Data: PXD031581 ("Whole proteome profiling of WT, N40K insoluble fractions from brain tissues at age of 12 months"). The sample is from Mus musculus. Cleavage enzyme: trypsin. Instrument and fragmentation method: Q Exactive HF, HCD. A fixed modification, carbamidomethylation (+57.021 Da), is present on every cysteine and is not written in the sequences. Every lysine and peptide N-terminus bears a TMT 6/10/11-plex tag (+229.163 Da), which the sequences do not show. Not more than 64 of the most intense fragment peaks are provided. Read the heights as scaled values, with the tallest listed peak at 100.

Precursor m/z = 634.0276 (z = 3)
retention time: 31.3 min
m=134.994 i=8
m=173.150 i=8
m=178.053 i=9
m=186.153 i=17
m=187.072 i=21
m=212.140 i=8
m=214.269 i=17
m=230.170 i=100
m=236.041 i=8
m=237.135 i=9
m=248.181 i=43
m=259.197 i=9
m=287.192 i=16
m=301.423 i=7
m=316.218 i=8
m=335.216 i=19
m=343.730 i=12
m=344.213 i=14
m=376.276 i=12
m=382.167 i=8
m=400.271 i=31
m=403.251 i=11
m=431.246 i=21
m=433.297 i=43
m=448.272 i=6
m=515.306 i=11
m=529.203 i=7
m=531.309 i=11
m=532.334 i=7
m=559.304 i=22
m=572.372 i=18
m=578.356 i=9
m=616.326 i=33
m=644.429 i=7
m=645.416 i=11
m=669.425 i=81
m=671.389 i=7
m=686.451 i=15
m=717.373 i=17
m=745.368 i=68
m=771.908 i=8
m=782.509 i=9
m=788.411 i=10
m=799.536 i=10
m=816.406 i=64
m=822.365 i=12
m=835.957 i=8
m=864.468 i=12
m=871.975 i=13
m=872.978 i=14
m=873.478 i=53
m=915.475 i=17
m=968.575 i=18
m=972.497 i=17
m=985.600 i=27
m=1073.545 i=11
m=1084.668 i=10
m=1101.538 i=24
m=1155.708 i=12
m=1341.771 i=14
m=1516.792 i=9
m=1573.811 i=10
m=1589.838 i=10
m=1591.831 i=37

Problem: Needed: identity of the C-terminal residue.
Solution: Lysine (K)

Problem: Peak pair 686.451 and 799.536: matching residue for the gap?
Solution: The spacing comes out at 113.085. That corresponds to leucine or isoleucine (L/I), residue mass 113.084.

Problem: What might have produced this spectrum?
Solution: GGSQGEAVGELPRGK
Reliability: almost certain

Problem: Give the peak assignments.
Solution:
m/z 376.276: y1
m/z 433.297: y2
m/z 686.451: y4
m/z 343.730: y4(2+)
m/z 799.536: y5
m/z 400.271: y5(2+)
m/z 985.600: y7
m/z 1084.668: y8
m/z 1155.708: y9
m/z 578.356: y9(2+)
m/z 1341.771: y11
m/z 671.389: y11(2+)
m/z 287.192: b1
m/z 344.213: b2
m/z 431.246: b3
m/z 559.304: b4
m/z 616.326: b5
m/z 745.368: b6
m/z 816.406: b7
m/z 915.475: b8
m/z 972.497: b9
m/z 1101.538: b10
m/z 572.372: y3-NH3
m/z 669.425: y4-NH3
m/z 335.216: y4-NH3(2+)
m/z 782.509: y5-NH3
m/z 968.575: y7-NH3
m/z 259.197: a1
m/z 316.218: a2
m/z 403.251: a3
m/z 531.309: a4
m/z 717.373: a6
m/z 788.411: a7
m/z 1073.545: a10
m/z 187.072: internal-GE
m/z 230.170: cleaved tag

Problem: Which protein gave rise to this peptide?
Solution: 2',3'-cyclic-nucleotide 3'-phosphodiesterase (Cnp, P16330), residues 356 to 370.